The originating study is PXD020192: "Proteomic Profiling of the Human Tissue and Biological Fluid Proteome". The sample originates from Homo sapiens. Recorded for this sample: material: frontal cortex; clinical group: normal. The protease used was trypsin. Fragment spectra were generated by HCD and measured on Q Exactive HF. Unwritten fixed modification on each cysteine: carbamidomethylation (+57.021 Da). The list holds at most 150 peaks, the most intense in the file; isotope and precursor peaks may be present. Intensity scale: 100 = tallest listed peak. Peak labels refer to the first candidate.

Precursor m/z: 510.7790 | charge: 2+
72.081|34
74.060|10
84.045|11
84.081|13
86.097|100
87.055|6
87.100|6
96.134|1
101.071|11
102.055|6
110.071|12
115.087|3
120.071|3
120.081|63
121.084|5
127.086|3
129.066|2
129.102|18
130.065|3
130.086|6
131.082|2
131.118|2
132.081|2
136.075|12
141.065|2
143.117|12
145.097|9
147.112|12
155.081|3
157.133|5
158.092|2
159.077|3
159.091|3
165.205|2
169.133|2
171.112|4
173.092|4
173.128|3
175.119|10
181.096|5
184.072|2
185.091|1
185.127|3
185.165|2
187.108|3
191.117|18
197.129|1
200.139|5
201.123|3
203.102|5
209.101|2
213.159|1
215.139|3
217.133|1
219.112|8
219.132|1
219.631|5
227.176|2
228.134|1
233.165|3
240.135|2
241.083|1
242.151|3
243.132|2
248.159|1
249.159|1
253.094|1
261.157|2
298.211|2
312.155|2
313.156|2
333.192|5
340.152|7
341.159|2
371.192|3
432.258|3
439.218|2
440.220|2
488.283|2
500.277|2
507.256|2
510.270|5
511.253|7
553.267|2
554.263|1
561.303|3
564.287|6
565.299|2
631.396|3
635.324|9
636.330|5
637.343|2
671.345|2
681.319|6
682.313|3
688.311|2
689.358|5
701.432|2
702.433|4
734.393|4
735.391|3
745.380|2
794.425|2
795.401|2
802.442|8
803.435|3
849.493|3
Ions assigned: 72.081 = Imm-V, 84.045 = Imm-E-H2O, 84.081 = Imm-K-NH3, 86.097 = Imm-L/I, 87.100 = Imm-L/I M+1, 101.071 = Imm-Q, 102.055 = Imm-E, 120.081 = Imm-F, 121.084 = Imm-F M+1, 129.102 = y1-H2O, 130.086 = y1-NH3, 147.112 = y1, 159.091 = Imm-W, 191.117 = a2, 219.112 = b2, 233.165 = int. FL-CO, 242.151 = int. LQ, 261.157 = int. FL, 333.192 = y2, 371.192 = int. LQE, 432.258 = y3, 561.303 = y4, 671.345 = b6-NH3, 689.358 = y5, 802.442 = y6
Sequences that fit:
1. AFLQEVWK: 90%
Modifications: none
Calculated mass: 1019.5440 Da
Precursor mass error: -0.6 ppm
Explained intensity: 56%
Cleavages seen: 6 of 7
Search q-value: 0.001
Protein: Valine--tRNA ligase (VARS1, P26640)
Position in protein: 411-418
Observed mass: 1019.543 Da
Residues whose order the peaks leave open: A1-F2